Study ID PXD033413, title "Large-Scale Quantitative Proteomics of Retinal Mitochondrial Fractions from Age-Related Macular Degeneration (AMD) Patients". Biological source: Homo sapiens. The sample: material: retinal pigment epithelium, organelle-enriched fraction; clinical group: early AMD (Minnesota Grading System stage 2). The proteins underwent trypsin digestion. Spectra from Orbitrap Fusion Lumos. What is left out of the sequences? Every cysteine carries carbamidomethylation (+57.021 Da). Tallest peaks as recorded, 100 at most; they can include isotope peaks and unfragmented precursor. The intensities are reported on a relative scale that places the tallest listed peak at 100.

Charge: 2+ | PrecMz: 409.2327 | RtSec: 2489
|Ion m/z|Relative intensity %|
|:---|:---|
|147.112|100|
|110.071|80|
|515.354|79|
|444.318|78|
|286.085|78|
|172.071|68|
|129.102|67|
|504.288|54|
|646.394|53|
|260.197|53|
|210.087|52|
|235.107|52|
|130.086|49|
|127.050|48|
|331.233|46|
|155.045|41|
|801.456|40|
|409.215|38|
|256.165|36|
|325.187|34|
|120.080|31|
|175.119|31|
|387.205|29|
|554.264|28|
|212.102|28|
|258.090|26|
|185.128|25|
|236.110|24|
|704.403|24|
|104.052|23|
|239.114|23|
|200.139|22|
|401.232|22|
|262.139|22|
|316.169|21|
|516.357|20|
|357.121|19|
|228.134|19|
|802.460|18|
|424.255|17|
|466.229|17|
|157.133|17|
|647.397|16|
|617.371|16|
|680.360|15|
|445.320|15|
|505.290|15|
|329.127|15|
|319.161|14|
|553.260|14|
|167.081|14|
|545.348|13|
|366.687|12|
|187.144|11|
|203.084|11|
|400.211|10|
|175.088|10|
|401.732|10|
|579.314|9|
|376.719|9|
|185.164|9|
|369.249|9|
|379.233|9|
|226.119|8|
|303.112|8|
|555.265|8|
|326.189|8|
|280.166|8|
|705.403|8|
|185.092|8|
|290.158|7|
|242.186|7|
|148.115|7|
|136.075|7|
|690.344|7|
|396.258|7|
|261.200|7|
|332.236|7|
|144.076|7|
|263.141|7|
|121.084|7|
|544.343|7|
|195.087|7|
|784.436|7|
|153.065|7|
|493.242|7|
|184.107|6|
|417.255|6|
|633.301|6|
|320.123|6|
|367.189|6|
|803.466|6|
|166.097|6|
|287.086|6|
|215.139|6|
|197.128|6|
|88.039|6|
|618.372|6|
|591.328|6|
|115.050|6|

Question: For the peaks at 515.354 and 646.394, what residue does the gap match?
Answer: Delta = 131.040; match: methionine (M) (residue mass 131.040).

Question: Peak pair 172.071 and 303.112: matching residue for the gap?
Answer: The observed gap, 131.041, agrees with the residue mass of methionine (M), 131.040.

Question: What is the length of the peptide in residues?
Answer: The peptide has 8 residues.

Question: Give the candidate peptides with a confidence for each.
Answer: GNMALAIK
Reliability: 99%

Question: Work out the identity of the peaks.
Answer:
  104.052 imm(M)
  129.102 y1-H2O
  130.086 y1-NH3
  144.076 a2
  147.112 y1
  148.115 y1 M+1
  155.045 b2-NH3
  172.071 b2
  242.186 y2-H2O
  256.165 int. ALA
  260.197 y2
  261.200 y2 M+1
  286.085 b3-NH3
  287.086 b3-NH3 M+1
  303.112 b3
  316.169 int. MAL
  331.233 y3
  332.236 y3 M+1
  357.121 b4-NH3
  369.249 int. ALAI
  387.205 int. MALA
  444.318 y4
  445.320 y4 M+1
  515.354 y5
  516.357 y5 M+1
  646.394 y6
  647.397 y6 M+1

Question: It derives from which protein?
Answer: Hydroxysteroid dehydrogenase-like protein 2 (HSDL2, Q6YN16), residues 399 to 406.

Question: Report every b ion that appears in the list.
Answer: b2 and b3.

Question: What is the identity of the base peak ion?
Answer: m/z 147.112: y1, the last residue (K), charge 1+.